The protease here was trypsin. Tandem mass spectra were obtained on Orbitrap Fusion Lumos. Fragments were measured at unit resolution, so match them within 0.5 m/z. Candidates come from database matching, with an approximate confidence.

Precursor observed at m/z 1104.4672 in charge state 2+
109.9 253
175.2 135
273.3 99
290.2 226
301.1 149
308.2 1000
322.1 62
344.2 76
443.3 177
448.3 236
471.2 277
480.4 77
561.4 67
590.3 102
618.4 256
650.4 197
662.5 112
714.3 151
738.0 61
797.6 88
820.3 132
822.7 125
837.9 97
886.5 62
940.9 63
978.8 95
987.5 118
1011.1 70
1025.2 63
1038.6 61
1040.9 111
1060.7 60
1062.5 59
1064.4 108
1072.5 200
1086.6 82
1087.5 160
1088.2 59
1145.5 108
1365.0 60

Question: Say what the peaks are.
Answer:
* 175.2 = y1 +R
* 322.1 = y2 +M(+15.99)
* 714.3 = y5 +QTY
* 886.5 = y7 +GD
* 1145.5 = y10 +GSD
* 308.2 = b3 +GLH
* 471.2 = b4 +Y
* 618.4 = b5 +F
* 820.3 = b7 +SD
* 290.2 = b3-18
* 443.3 = a4
* 590.3 = a5

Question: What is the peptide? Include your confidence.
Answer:
1. GLHYFSDDKGSDGDQTYM(+15.99)R, probability 99%

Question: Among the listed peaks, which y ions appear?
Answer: y1, y2, y5, y7 and y10.

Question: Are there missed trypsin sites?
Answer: 1, located after K9.

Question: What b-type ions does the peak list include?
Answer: b3, b4, b5 and b7.